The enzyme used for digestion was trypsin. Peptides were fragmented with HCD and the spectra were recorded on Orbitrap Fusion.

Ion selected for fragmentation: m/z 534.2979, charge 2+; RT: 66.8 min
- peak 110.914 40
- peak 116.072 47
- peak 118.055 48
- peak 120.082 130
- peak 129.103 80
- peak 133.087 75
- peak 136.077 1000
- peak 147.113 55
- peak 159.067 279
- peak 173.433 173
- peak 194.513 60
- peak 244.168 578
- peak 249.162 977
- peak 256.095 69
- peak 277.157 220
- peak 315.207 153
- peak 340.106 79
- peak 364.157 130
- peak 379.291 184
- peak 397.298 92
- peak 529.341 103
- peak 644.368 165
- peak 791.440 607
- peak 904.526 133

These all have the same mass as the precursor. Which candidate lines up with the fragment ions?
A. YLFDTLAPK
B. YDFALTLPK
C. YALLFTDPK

A. In terms of matched b and y ions, the counts are 8 for A, 3 for B and 3 for C.

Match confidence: 0.99
Fragment annotation:
136.077  imm Y
249.162  a2
791.440  y7
244.168  y2
277.157  b2
644.368  y6
315.207  y3
904.526  y8
120.082  imm F
364.157  internal-FDT
529.341  y5
129.103  y1-H2O
147.113  y1